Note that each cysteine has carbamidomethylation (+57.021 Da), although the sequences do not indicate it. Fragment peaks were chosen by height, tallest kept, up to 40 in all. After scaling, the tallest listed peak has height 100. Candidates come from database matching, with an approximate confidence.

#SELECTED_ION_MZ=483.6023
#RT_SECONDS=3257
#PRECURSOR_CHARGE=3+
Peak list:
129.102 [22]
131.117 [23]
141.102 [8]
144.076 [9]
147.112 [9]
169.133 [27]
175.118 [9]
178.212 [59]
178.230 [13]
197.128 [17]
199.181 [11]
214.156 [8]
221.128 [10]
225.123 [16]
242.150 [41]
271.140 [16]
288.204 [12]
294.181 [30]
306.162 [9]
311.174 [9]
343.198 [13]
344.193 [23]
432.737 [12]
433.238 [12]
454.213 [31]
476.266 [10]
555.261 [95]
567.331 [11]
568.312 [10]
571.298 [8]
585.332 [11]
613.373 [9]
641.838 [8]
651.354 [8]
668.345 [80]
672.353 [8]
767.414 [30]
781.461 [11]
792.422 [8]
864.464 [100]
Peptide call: LQTK(+114.04)PVITCFK - high
Formula: C65H109N17O18S
Monoisotopic mass: 1447.7857 Da
Backbone bonds with an ion: 9 of 10
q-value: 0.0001
Source protein: Tetraspanin-6 (TSPAN6, O43657)
Position in protein: 8-18
Protein's organism: Homo sapiens
Measured neutral mass: 1447.785 Da
Stretches of unproven order: L1-Q2
Annotation: 129.10 [y1-18], 147.11 [y1], 169.13 [PV-28 internal], 197.13 [PV internal], 214.16 [a2], 225.12 [b2-17], 242.15 [b2], 294.18 [y2], 343.20 [b3], 344.19 [TK(+114.04) internal], 432.74 [y7(2+)], 433.24 [y7(2+)+i], 454.21 [y3], 555.26 [y4], 567.33 [b4-18], 568.31 [b4-17], 585.33 [b4], 668.35 [y5], 767.41 [y6], 781.46 [b6], 864.46 [y7]

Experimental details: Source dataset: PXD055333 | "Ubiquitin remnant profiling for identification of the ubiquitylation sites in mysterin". Species of origin: Homo sapiens. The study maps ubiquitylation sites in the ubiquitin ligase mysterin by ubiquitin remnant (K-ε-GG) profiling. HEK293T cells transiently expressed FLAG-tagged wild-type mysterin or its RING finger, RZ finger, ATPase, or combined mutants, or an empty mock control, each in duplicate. Recorded for this sample: strain: HEK293T; material: cells; genotype: mysterin RZ finger mutant (H4509A) overexpression; extract: K-ε-GG ubiquitin remnant peptide enrichment. The proteins were cleaved with trypsin. Precursors were fragmented using HCD; instrument: Orbitrap Fusion Lumos.